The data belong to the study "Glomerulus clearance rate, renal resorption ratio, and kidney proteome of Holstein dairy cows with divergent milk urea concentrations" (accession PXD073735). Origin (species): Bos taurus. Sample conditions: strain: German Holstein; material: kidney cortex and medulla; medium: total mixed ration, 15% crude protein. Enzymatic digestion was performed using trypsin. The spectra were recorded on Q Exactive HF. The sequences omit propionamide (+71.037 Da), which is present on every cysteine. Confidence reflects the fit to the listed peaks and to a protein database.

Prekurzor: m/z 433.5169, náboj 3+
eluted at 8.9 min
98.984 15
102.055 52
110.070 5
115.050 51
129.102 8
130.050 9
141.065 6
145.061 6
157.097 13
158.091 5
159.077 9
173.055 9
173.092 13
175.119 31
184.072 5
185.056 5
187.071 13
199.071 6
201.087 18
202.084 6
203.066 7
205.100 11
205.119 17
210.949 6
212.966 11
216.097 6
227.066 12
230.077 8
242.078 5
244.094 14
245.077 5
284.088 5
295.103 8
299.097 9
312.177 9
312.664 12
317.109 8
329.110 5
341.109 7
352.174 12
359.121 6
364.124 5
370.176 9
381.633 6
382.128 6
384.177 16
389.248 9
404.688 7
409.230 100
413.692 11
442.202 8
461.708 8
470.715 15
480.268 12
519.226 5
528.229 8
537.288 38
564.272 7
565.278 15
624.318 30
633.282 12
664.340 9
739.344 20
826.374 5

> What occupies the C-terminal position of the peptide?
Arginine [R].

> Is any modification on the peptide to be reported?
Yes, the following: deamidation on N8.

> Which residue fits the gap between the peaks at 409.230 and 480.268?
gap=71.038; residue=alanine (A); residue mass=71.037

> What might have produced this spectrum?
GGEDGGSN[+0.9840]SGAPHR
Chance of being right: 99%

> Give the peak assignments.
- 102.055: immonium E
- 110.070: immonium H
- 115.050: b2
- 145.061: internal GS
- 158.091: y1-NH3
- 159.077: internal GE-CO
- 173.055: internal DG
- 175.119: y1
- 185.056: internal SN[+0.9840]-H2O
- 187.071: internal GE
- 203.066: internal SN[+0.9840]
- 205.119: y3 2+
- 216.097: a3
- 227.066: internal ED-H2O
- 230.077: internal DGG
- 244.094: b3
- 245.077: internal ED
- 312.177: y2
- 312.664: y6 2+
- 317.109: internal DGGS
- 341.109: b4-H2O
- 359.121: b4
- 370.176: y7 2+
- 404.688: y8-H2O 2+
- 409.230: y3
- 413.692: y8 2+
- 442.202: y9 2+
- 461.708: y10-H2O 2+
- 470.715: y10 2+
- 480.268: y4
- 519.226: y11-H2O 2+
- 528.229: y11 2+
- 537.288: y5
- 624.318: y6
- 739.344: y7
- 826.374: y8

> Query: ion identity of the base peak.
m/z 409.230 is assigned as y3, that is, the last 3 residues (PHR), charge 1+.

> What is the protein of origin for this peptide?
Acyl-CoA-binding domain-containing protein 5 (ACBD5, P07106), residues 381 to 394.

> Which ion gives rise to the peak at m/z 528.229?
m/z: 528.229 | Ion: y11 2+ | Description: the last 11 residues (DGGSNSGAPHR), charge 2+

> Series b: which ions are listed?
b2, b3 and b4.